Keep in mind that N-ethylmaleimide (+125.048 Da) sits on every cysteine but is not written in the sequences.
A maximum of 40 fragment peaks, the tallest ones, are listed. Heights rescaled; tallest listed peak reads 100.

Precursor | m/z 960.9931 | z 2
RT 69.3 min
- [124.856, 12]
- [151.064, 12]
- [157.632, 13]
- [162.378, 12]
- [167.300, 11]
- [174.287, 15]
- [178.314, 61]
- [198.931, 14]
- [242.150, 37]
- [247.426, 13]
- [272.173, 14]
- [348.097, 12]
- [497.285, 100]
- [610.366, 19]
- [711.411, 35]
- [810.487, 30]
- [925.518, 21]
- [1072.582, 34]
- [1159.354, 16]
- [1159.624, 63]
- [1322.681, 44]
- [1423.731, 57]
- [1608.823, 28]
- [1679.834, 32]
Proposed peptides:
1. LQAGQTYSFDVTIPQPR [99%]
Modifications: none | Molecular formula: C86H133N23O27 | Mass error: -1.3 ppm | Matched intensity: 73% | Backbone bonds with an ion: 12 of 16 | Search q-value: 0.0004 | Protein: BY PROTMAP: gi|472583157|gb|EMS20811.1| subtilisin-like protease [Rhodosporidium toruloides NP11] gi|647397380|emb|CDR40356.1| RHTO0S05e02190g1_1 [Rhodosporidium toruloides] (FGENESH: predicted gene_6.449, A0A0K3CKB9) | Location: 745-761 | Taxon: Rhodotorula toruloides | Stretches of unproven order: L1-Q2, G4-Q5, P14-Q15, P16-R17
What each peak is: 242.150 (b2), 272.173 (y2), 497.285 (y4), 610.366 (y5), 711.411 (y6), 810.487 (y7), 925.518 (y8), 1072.582 (y9), 1159.624 (y10), 1322.681 (y11), 1423.731 (y12), 1608.823 (y14), 1679.834 (y15)

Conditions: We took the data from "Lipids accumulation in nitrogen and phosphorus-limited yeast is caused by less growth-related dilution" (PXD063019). Organisms in this study: Yarrowia lipolytica and Rhodotorula toruloides. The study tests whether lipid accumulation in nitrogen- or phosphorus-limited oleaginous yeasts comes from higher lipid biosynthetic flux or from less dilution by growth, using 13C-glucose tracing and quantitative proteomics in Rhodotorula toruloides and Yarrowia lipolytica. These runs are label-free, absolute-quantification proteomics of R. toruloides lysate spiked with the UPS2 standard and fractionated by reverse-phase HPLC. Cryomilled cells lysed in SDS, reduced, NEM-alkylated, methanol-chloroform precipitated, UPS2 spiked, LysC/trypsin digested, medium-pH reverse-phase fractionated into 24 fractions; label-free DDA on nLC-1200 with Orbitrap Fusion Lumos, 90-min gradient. Conditions of this sample: strain: IFO0880; material: cells; method: label-free data-dependent acquisition, Orbitrap Fusion Lumos. Proteolysis was carried out with trypsin. Fragmentation used: HCD.